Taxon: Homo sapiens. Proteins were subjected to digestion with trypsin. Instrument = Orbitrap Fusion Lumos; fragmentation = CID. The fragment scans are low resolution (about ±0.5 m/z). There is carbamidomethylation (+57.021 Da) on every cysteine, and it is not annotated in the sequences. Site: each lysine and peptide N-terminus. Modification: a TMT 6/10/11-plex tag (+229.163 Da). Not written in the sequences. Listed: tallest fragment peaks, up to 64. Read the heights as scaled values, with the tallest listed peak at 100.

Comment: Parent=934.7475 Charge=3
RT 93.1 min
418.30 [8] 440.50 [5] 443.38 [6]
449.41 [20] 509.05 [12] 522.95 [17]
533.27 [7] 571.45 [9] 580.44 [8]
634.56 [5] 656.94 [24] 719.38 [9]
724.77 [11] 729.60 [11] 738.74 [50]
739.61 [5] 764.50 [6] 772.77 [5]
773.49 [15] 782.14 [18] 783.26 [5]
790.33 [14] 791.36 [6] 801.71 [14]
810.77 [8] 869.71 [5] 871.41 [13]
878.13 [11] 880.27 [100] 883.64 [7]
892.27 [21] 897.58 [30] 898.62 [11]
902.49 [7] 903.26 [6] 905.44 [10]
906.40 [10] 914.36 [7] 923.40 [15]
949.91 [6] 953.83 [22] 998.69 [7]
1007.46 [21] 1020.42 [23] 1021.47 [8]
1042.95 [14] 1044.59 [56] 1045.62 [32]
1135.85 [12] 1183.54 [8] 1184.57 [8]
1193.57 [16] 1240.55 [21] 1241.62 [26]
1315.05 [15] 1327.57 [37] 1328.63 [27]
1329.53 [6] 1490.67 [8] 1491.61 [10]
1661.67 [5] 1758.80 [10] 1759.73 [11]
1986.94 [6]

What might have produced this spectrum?
- NVHTTDFPGNYSGYDDAWDQDR (confidence 0.99)

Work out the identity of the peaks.
y3 +QDR at 418.30, y4 +D at 533.27, y5 +W at 719.38, y6 +A at 790.33, y7 +D at 905.44, y8 +D at 1020.42, y9 +Y at 1183.54, y10 +G at 1240.55, y11 +S at 1327.57, y12 +Y at 1490.67, y14 +GN at 1661.67, y15 +P at 1758.80, y15^2 at 880.27, y16^2 +F at 953.83, b2 +NV at 443.38, b3 +H at 580.44, b6 +TTD at 897.58, b6^2 at 449.41, b7 +F at 1044.59, b7^2 at 522.95, b8^2 +P at 571.45, b10^2 +GN at 656.94, b11^2 +Y at 738.74, b12^2 +S at 782.14, b13^2 +G at 810.77, b14^2 +Y at 892.27, b15^2 +D at 949.91, b17^2 +DA at 1042.95, b18^2 +W at 1135.85, b21^2 +DQD at 1315.05, b5-18 at 764.50, b11-18^2 at 729.60, b13-18^2 at 801.71, y6 13C at 791.36, b6 13C at 898.62, y8 13C at 1021.47, b7 13C at 1045.62, y9 13C at 1184.57, y11 13C at 1328.63, y15 13C at 1759.73